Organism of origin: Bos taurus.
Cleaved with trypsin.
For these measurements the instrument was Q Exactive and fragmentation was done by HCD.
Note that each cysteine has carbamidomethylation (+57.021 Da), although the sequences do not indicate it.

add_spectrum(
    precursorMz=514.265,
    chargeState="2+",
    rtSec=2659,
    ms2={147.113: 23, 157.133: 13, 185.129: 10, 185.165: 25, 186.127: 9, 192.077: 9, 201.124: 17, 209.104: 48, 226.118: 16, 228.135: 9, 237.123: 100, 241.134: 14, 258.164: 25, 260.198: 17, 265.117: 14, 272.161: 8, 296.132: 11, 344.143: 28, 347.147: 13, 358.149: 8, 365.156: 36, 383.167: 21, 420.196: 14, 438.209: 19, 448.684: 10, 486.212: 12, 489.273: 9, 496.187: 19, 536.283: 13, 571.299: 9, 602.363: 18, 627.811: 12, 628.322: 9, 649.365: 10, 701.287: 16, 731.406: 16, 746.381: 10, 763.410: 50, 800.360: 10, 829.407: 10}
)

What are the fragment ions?
147.113: y1; 536.283: y4; 649.365: y5; 763.410: y6; 265.117: b2; 746.381: y6-NH3; 237.123: a2

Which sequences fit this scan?
TYNINFQK (prob. 99%)

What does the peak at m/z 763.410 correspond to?
Ion: y6. m/z: 763.410. Corresponds to the last 6 residues (NINFQK), charge 1+.